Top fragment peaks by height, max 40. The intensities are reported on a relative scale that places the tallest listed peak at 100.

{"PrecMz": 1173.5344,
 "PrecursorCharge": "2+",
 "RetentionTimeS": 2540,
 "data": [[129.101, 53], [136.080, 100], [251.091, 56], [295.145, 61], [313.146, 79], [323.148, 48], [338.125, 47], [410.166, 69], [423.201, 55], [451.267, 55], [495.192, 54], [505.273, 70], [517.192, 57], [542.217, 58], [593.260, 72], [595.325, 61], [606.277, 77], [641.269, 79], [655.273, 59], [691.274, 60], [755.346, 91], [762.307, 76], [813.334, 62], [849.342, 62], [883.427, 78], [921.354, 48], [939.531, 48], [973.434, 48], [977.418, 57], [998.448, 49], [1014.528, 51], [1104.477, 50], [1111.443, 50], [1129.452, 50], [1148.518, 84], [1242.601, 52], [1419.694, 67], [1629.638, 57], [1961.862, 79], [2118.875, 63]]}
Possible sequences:
- NPTEAELQDMINEVDADGNGTI, very likely
PTMs: none
Elemental formula: C95H152N26O41S
Cleavages seen: 7 of 21
Protein's organism: Homo sapiens
Neutral mass: 2345.054 Da
Peak assignments: 762.31 y8, 1104.48 y11 +NEV, 313.15 b3 +NPT, 755.35 b7, 883.43 b8 +Q, 998.45 b9 +D, 1129.45 b10 +M, 1242.60 b11 +I, 973.43 y10-17, 295.15 b3-18, 1111.44 b10-18

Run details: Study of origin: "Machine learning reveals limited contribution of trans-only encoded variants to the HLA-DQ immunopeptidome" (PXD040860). Source organism: Homo sapiens. Sample details: run type: fraction series; strain: IHW09023; material: HLA-homozygous B lymphoblastoid cells; medium: RPMI with 15% fetal bovine serum and sodium pyruvate; extract: HLA-DQ-bound peptides (SPVL3 antibody affinity eluate); fraction: RP-HPLC fraction 26. Peptides analyzed as is, no protease digest. The mass spectrometer was TripleTOF 5600.